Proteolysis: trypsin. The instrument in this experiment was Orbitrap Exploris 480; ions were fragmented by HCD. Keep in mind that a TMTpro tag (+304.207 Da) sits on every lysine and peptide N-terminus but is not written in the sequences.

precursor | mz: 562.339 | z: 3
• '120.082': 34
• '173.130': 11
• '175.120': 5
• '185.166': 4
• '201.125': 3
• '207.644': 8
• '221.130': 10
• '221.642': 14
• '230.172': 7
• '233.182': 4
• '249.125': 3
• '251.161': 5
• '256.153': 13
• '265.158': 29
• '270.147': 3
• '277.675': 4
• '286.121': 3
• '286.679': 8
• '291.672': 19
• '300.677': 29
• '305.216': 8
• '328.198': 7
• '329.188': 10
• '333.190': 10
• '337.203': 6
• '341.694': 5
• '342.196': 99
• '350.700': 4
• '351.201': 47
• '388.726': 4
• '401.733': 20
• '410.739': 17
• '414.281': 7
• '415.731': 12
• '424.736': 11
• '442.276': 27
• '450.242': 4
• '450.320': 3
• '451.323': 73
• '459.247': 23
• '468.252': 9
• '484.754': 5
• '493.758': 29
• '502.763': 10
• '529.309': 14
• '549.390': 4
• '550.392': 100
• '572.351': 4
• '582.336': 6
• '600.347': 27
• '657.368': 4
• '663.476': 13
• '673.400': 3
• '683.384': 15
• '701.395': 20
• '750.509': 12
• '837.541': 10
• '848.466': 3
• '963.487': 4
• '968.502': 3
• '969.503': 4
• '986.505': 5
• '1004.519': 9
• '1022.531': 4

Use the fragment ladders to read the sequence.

The neutral mass is 1683.995 Da for the 3+ precursor at m/z 562.339.

The y series goes from the C-terminus, and its starting value is water plus a proton (19.018):
y1 451.323: +432.305 = K(+304.21)
y2 550.392: +99.069 = V
y3 663.476: +113.084 = L/I
y4 750.509: +87.033 = S
y5 837.541: +87.032 = S
MH+ - last y ion: 847.46 = unidentified residues

b ladder from the N-terminus, baseline proton = 1.007:
b1 442.276: +441.269 = H with the terminal +304.21
b2 529.309: +87.033 = S
b3 600.347: +71.038 = A
b4 701.395: +101.048 = T
b5 848.466: +147.071 = F
b7 1022.531: +174.065 = a gap consistent with A + C, or S + S
The last b ion falls 644.46 short of MH+ minus water, which corresponds to unidentified residues

The matching peptide is HSATFSSIVK; 1683.981 Da is its calculated mass. The masses do not tell L from I, so that choice is not read from the ladders.

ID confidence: confident, 99%
Peak identities:
120.08	F immonium
173.13	internal-SI-28
201.13	internal-SI
221.13	internal-TF-28
221.64	b1^2+
249.13	internal-TF
256.15	b2-18^2+
265.16	b2^2+
291.67	b3-18^2+
300.68	b3^2+
305.22	intact tag
342.20	b4-18^2+
351.20	b4^2+
414.28	a1
415.73	b5-18^2+
424.74	b5^2+
442.28	b1
451.32	y1
459.25	b6-18^2+
468.25	b6^2+
502.76	b7-18^2+
529.31	b2
550.39	y2
572.35	a3
582.34	b3-18
600.35	b3
663.48	y3
673.40	a4
683.38	b4-18
701.40	b4
750.51	y4
837.54	y5
848.47	b5
1004.52	b7-18
1022.53	b7